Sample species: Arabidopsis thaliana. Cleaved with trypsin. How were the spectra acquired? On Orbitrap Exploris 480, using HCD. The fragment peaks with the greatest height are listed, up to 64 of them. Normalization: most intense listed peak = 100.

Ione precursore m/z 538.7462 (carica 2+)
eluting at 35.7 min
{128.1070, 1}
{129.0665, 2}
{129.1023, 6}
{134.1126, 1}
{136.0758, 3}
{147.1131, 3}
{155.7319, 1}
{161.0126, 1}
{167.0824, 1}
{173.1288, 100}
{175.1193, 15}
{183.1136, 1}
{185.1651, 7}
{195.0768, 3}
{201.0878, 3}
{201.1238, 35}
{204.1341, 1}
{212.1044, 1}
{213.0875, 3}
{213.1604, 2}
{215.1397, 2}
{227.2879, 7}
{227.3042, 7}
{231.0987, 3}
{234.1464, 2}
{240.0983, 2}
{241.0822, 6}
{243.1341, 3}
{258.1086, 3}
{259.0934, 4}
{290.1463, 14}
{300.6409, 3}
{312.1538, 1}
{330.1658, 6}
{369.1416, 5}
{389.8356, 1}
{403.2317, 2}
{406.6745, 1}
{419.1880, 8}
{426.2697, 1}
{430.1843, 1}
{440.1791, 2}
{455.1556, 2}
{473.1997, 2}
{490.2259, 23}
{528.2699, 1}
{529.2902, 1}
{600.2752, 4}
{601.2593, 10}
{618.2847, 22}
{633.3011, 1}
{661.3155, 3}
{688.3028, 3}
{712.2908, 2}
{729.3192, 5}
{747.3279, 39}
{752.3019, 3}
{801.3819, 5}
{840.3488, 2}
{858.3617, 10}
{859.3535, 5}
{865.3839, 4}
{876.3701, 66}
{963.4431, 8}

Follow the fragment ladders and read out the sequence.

With a charge of 2+, the precursor at m/z 538.7462 amounts to 1075.478 Da as a neutral molecule.

In the y series, reading runs from the C-terminus and begins at water plus a proton (19.018):
y1 175.1193: +156.1015 = R
y2 290.1463: +115.0270 = D
y3 419.1880: +129.0417 = E
y4 490.2259: +71.0379 = A
y5 618.2847: +128.0588 = Q
y6 747.3279: +129.0432 = E
y7 876.3701: +129.0422 = E
Between the last y ion and the whole peptide (MH+): 200.12 = a gap (could be L/I + S, or T + V, in either order)

b ladder, read from the N-terminal end, beginning with a proton (1.007):
b2 201.1238: +200.1165 = a gap (could be L/I + S, or T + V, in either order)
b3 330.1658: +129.0420 = E

These steps get as far as [200.1165 Da]EEQAEDR, leaving the gaps open.

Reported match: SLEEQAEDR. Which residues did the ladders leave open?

- SL: calculated 200.116, observed 200.1165
Calculated mass 1075.478 Da; observed 1075.478 Da.

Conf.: secure
Annotated peaks: 173.1288: a2, 175.1193: y1, 183.1136: b2-H2O, 201.0878: internal AE, 201.1238: b2, 215.1397: internal LE-CO, 231.0987: internal EE-CO, 240.0983: internal EQ-H2O, 241.0822: internal EE-H2O, 243.1341: internal LE, 258.1086: internal EQ, 259.0934: internal EE, 290.1463: y2, 300.6409: y5-H2O++, 312.1538: b3-H2O, 330.1658: b3, 419.1880: y3, 473.1997: y4-NH3, 490.2259: y4, 600.2752: y5-H2O, 601.2593: y5-NH3, 618.2847: y5, 729.3192: y6-H2O, 747.3279: y6, 858.3617: y7-H2O, 876.3701: y7